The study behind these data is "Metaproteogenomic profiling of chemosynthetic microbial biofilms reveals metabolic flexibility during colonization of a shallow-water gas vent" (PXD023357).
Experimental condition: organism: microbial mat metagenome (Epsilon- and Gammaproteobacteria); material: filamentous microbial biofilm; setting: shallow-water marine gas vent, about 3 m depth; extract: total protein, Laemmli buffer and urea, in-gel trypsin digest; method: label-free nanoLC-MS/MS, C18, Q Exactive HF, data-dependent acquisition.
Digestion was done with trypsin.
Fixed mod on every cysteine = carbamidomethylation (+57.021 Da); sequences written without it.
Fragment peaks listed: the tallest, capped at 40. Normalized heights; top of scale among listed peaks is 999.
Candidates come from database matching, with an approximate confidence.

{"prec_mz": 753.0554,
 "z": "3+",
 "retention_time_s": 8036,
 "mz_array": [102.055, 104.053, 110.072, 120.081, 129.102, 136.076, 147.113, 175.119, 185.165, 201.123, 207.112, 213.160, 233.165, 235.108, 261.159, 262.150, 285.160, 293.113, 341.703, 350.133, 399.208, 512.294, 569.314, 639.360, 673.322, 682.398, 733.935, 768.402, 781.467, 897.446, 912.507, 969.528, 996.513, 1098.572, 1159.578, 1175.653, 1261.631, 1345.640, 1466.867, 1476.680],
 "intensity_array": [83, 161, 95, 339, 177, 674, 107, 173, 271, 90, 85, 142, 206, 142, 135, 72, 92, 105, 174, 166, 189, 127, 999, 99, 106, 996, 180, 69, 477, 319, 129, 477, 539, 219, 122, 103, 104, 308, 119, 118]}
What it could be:
  LFLGHAEEVYEGMLVGIHSR: probable
  LFLGHAEEVYEGMVLGIHSR: outside chance
The order of two neighbouring residues is in doubt.
PTMs: none; Elemental formula: C102H157N27O29S; Error: +3.7 ppm; Matched intensity: 77%
Annotated peaks for the first candidate:
| m/z | ion |
|---|---|
| 175.119 | y1 +R |
| 262.150 | y2 +S |
| 399.208 | y3 +H |
| 512.294 | y4 +I |
| 569.314 | y5 +G |
| 285.160 | y5(2+) |
| 781.467 | y7 +LV |
| 912.507 | y8 +M |
| 969.528 | y9 +G |
| 1098.572 | y10 +E |
| 1261.631 | y11 +Y |
| 261.159 | b2 +LF |
| 639.360 | b6 |
| 768.402 | b7 +E |
| 897.446 | b8 +E |
| 996.513 | b9 +V |
| 1159.578 | b10 +Y |
| 1345.640 | b12 +EG |
| 673.322 | b12(2+) |
| 1476.680 | b13 +M |
| 233.165 | a2 |
| 185.165 | int(LV-28) |
| 213.160 | int(LV) |
| 293.113 | int(YE) |
| 350.133 | int(YEG) |
| 102.055 | immonium E |
| 104.053 | immonium M |
| 110.072 | immonium H |
| 120.081 | immonium F |
| 136.076 | immonium Y |